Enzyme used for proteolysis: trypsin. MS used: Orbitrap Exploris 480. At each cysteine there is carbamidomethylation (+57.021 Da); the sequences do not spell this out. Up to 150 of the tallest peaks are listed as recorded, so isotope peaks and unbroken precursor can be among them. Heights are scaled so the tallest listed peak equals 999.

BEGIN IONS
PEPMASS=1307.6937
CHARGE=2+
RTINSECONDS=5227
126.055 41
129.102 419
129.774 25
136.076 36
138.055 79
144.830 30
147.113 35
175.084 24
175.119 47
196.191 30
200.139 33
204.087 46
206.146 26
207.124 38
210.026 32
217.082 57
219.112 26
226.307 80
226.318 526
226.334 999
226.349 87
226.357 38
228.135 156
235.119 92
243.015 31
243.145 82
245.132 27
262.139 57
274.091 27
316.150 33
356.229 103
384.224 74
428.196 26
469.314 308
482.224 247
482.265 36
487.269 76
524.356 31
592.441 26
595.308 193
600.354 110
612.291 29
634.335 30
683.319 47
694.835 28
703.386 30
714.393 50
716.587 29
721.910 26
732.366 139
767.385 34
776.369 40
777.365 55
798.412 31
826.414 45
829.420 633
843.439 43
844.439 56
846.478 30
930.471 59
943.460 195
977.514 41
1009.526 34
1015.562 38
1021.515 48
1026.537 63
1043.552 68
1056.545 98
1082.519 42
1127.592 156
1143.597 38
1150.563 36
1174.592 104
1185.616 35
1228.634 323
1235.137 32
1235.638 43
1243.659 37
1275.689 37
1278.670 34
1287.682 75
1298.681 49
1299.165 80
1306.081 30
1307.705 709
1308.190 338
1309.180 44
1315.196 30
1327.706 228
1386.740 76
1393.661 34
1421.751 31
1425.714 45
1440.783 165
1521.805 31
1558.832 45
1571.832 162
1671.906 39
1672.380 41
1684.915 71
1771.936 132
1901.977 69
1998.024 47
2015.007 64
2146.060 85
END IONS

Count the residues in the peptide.
Number of residues: 23.

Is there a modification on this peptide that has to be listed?
Nope.

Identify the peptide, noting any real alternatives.
INKLMNESLMLVTALNPHIGYDK [confident]

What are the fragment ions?
147.113 [y1 +K], 262.139 [y2 +D], 482.224 [y4 +GY], 595.308 [y5 +I], 732.366 [y6 +H], 829.420 [y7 +P], 943.460 [y8 +N], 1056.545 [y9 +L], 1127.592 [y10 +A], 1228.634 [y11 +T], 1327.706 [y12 +V], 1440.783 [y13 +L], 1571.832 [y14 +M], 1684.915 [y15 +L], 1771.936 [y16 +S], 2015.007 [y18 +NE], 2146.060 [y19 +M], 228.135 [b2 +IN], 356.229 [b3 +K], 469.314 [b4 +L], 600.354 [b5 +M], 714.393 [b6 +N], 843.439 [b7 +E], 930.471 [b8 +S], 1043.552 [b9 +L], 1174.592 [b10 +M], 1287.682 [b11 +L], 1386.740 [b12 +V], 1558.832 [b14 +TA], 1671.906 [b15 +L], 129.102 [y1-H2O], 1998.024 [y18-NH3], 1185.616 [y21-NH3²⁺], 826.414 [b7-NH3], 1026.537 [b9-NH3], 200.139 [a2], 1015.562 [a9], 1298.681 [prec-H2O²⁺], 1299.165 [prec-NH3²⁺], 207.124 [int. PH-CO], 217.082 [int. ES], 235.119 [int. PH], 243.145 [int. NK], 245.132 [int. LM], 487.269 [int. NKLM], 683.319 [int. PHIGYD], 136.076 [imm(Y)]